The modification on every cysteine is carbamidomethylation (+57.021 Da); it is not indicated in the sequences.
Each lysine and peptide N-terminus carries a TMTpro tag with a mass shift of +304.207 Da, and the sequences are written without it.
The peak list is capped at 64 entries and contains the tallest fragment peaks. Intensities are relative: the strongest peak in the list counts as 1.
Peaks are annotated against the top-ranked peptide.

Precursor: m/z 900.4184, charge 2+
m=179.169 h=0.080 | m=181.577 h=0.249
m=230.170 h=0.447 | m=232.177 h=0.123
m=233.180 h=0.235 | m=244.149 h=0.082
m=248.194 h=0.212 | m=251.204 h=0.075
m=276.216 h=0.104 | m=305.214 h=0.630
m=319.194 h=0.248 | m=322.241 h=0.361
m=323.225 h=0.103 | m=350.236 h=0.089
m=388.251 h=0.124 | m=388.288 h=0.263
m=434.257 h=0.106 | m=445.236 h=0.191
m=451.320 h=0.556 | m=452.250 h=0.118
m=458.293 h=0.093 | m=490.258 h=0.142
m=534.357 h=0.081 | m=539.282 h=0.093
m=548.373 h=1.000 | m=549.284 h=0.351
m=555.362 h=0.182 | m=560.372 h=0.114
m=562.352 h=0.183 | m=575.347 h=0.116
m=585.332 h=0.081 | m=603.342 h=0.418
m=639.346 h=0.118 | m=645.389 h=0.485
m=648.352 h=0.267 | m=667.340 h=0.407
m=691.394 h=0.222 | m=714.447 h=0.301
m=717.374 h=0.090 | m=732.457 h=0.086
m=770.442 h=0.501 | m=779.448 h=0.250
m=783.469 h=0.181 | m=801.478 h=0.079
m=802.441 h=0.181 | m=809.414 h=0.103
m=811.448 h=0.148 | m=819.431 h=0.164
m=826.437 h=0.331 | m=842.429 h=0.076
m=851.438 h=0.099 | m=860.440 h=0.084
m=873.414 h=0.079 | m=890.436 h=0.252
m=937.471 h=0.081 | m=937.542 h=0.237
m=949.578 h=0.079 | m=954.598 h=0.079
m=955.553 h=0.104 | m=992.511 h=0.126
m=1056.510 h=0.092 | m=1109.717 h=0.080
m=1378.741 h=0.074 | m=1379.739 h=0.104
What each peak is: 451.320 = y1 +K, 548.373 = y2 +P, 452.250 = b1 +M[+15.9949], 539.282 = b2 +S, 667.340 = b3 +Q, 714.447 = y4-H3PO4, 603.342 = b3-CH4SO, 890.436 = b6-H3PO4, 639.346 = a3, 851.438 = precursor-H3PO4^2, 305.214 = intact tag
Top hit: M[+15.9949]SQPGS[+79.9663]PS[+79.9663]PK
Confidence in the match: 98%
Modifications: oxidation on M1, phosphorylation on S6 and phosphorylation on S8
Monoisotopic mass: 1798.8223 Da
Mass error: -0.0 ppm
Share of listed intensity explained: 31%
Bonds covered: 5 of 9
Protein: Chromodomain-helicase-DNA-binding protein 4 (Chd4, Q6PDQ2)
Residues: 1523-1532
Organism: Mus musculus
Order not shown by the fragments: P4-S8

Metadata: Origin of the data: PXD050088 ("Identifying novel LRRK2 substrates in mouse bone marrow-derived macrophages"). The sample derives from Mus musculus. The sample: material: bone marrow-derived macrophages. Digestion: trypsin. MS2 spectra: HCD, acquired on Orbitrap Eclipse.